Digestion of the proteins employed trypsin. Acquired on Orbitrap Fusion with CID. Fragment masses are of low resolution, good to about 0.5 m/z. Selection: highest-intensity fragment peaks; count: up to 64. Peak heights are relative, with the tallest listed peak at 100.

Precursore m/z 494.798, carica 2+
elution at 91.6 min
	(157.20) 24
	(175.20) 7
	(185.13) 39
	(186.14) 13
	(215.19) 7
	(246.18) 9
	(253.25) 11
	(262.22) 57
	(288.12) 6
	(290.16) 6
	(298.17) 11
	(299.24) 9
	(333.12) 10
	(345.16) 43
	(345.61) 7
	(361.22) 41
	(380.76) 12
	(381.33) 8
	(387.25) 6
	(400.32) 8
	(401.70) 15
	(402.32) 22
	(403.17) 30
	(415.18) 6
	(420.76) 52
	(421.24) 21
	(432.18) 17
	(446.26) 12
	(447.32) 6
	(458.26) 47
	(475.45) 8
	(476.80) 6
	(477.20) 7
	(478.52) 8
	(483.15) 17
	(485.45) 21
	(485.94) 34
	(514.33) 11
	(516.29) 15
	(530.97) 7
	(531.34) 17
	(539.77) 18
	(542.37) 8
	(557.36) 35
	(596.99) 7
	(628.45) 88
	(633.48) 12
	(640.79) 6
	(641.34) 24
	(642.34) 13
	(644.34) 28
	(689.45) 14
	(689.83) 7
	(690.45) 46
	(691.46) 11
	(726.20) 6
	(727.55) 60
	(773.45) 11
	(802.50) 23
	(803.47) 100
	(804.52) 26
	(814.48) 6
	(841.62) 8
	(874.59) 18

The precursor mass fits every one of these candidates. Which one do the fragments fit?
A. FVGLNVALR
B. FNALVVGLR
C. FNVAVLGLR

Choice C, FNVAVLGLR. Matched fragment ions of the b and y series: 7 for A, 11 for B and 15 for C.

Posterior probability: 0.99
Fragment annotation:
628.45 y(6)+
727.55 y(7)+
262.22 b(2)+
458.26 y(4)+
345.16 y(3)+
361.22 b(3)+
557.36 y(5)+
485.94 p-H2O++
644.34 b(6)+
157.20 y(1)-H2O+
421.24 y(8)++
432.18 b(4)+
531.34 b(5)+
514.33 b(5)-NH3+
333.12 a(3)+
841.62 y(8)+
175.20 y(1)+
814.48 b(8)+
415.18 b(4)-NH3+
288.12 y(2)+